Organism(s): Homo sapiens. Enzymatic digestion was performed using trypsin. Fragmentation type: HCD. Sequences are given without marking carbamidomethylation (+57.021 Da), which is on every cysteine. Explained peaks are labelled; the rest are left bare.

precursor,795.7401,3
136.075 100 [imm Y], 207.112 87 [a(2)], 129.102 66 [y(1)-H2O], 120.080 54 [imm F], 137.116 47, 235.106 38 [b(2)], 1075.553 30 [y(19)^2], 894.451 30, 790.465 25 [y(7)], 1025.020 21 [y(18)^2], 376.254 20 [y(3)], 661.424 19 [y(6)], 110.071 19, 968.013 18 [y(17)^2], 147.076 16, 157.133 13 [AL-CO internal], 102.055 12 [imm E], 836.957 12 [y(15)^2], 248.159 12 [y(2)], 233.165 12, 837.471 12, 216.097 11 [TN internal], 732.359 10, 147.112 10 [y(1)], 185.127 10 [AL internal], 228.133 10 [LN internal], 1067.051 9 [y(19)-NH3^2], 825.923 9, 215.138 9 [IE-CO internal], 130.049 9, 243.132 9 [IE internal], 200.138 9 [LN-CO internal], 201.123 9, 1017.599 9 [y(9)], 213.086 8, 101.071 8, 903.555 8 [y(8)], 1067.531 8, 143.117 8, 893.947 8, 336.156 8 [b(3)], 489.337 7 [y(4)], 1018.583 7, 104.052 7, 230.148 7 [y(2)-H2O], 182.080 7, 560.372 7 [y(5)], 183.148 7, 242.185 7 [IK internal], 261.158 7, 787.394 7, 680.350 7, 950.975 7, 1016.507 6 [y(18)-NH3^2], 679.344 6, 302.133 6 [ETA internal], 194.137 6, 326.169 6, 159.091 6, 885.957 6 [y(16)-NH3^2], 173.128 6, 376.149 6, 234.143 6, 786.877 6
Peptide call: AYTNFDAERDALNIETAIKTK at M+1, probability 90%
PTMs: none | Formula: C104H166N28O36 | Calculated monoisotopic mass: 2383.2020 Da | Intensity explained: 68% | Observed mass: 2384.198 Da (M+1 peak)